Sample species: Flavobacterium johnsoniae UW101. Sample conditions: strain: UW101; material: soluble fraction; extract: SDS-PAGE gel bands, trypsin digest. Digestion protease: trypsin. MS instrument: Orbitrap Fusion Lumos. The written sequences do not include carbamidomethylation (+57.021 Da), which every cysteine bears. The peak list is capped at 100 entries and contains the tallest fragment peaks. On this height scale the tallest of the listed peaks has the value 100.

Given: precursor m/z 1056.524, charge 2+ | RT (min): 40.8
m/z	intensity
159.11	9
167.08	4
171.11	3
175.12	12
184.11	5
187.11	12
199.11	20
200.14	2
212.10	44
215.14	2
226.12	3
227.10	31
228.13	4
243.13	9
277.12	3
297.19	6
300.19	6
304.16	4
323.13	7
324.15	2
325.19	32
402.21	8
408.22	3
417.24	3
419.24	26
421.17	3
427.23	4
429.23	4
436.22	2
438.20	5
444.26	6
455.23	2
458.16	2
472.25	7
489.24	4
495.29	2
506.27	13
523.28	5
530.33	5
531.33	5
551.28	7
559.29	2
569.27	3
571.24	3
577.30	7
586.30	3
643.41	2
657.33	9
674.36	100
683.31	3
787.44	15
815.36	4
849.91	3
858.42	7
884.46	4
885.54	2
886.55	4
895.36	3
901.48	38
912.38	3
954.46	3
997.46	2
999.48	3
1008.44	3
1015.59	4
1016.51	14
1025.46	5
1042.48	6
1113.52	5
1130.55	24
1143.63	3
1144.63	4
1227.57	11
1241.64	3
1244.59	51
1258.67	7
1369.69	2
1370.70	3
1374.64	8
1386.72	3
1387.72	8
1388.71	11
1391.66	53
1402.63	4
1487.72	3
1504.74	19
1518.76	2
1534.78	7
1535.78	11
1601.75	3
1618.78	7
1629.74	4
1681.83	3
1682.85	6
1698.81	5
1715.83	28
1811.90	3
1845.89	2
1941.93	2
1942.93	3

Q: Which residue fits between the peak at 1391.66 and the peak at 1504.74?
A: A gap of 113.08 fits leucine or isoleucine (L/I), residue mass 113.08.

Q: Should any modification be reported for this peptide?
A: The answer is no.

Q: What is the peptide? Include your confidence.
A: AVPEPNLFNNDNLPASPFR 0.99

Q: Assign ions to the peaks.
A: 175.12 is y1 | 419.24 is y3 | 506.27 is y4 | 577.30 is y5 | 674.36 is y6 | 787.44 is y7 | 901.48 is y8 | 1016.51 is y9 | 1130.55 is y10 | 1244.59 is y11 | 1391.66 is y12 | 1504.74 is y13 | 1618.78 is y14 | 1715.83 is y15 | 858.42 is y15 2+ | 1941.93 is y17 | 171.11 is b2 | 402.21 is y3-NH3 | 489.24 is y4-NH3 | 559.29 is y5-H2O | 657.33 is y6-NH3 | 884.46 is y8-NH3 | 999.48 is y9-NH3 | 1113.52 is y10-NH3 | 1227.57 is y11-NH3 | 1374.64 is y12-NH3 | 1487.72 is y13-NH3 | 1601.75 is y14-NH3 | 1698.81 is y15-NH3 | 849.91 is y15-NH3 2+ | 184.11 is internal PN-CO | 199.11 is internal PE-CO | 200.14 is internal NL-CO | 212.10 is internal PN | 227.10 is internal PE | 228.13 is internal NL | 324.15 is internal PEP | 325.19 is internal PNL | 438.20 is internal PEPN | 458.16 is internal NNDN | 472.25 is internal PNLF | 551.28 is internal PEPNL | 586.30 is internal PNLFN | 1942.93 is y17 13C
Probable co-eluting peptide: SVIEFFENEENKIIIER/2 at m/z 1055.04, with 187.11 is b2 | 300.19 is b3 | 304.16 is y2 | 417.24 is y3 | 429.23 is b4 | 530.33 is y4 | 643.41 is y5 | 885.54 is y7 | 1143.63 is y9 | 1386.72 is y11